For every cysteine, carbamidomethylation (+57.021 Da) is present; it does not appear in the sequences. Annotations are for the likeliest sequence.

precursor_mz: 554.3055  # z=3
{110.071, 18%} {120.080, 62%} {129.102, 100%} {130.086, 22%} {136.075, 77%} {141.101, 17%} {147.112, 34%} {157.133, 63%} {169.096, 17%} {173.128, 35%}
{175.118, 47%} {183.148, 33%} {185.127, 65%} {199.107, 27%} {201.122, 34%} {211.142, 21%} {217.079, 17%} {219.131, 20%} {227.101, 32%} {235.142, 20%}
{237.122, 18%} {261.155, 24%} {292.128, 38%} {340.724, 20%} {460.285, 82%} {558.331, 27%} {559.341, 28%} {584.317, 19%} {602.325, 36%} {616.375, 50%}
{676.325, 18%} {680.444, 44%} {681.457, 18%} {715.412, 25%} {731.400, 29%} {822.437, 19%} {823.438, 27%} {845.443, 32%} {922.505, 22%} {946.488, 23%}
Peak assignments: y4 460.285, imm. F 120.080, y6 616.375, y1 175.118, b6 602.325, y8 845.443, y7 731.400, b7 715.412, y9 946.488, b6-H2O 584.317
Peptide: KFGAPTITNDGVTIAR, 90%
PTMs: none
Explained intensity: 30%
Cleavages seen: 7 of 15
Observed mass: 1659.895 Da
Order taken from the database: K1-T6, G11-V12, T13-A15

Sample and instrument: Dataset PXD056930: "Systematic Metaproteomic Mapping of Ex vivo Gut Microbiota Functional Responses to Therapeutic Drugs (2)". Sample details: organism: human gut metagenome; material: feces (ex vivo cultured gut microbiota). Proteolytic enzyme: trypsin. The instrument was Orbitrap Exploris 480, and the fragmentation method was HCD.